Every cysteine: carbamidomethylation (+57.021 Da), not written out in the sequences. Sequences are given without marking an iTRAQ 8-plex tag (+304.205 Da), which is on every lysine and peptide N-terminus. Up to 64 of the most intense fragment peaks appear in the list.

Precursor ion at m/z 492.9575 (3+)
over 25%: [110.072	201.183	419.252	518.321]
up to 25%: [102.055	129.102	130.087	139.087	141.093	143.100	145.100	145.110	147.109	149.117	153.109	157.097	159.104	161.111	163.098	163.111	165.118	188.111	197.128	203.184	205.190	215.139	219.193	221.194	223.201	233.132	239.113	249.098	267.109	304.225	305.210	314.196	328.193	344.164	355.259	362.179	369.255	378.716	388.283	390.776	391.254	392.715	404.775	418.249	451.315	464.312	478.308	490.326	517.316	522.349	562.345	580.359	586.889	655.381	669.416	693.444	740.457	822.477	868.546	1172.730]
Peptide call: NVHELEK, probability 0.99
Backbone bonds with an ion: 6 of 6 | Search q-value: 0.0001 | Neutral mass: 1475.851 Da
Assigned peaks: 110.072 imm H; 419.252 b1; 518.321 b2; 328.193 b3²⁺; 490.326 a2; 392.715 b4²⁺; 451.315 y1; 693.444 y3; 305.210 whole tag; 580.359 y2; 267.109 int(HE); 655.381 b3; 391.254 a1; 102.055 imm E; 822.477 y4; 562.345 y2-H2O; 249.098 int(HE-H2O); 239.113 int(HE-CO)

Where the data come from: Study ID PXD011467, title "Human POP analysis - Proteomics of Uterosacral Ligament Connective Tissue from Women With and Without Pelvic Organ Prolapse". Taxon: Homo sapiens. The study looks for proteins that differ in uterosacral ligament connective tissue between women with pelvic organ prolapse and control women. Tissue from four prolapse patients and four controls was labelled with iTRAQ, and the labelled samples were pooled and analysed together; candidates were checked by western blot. Conditions of this sample: material: uterosacral ligament connective tissue. Enzyme used for proteolysis: trypsin. For these measurements the instrument was Q Exactive.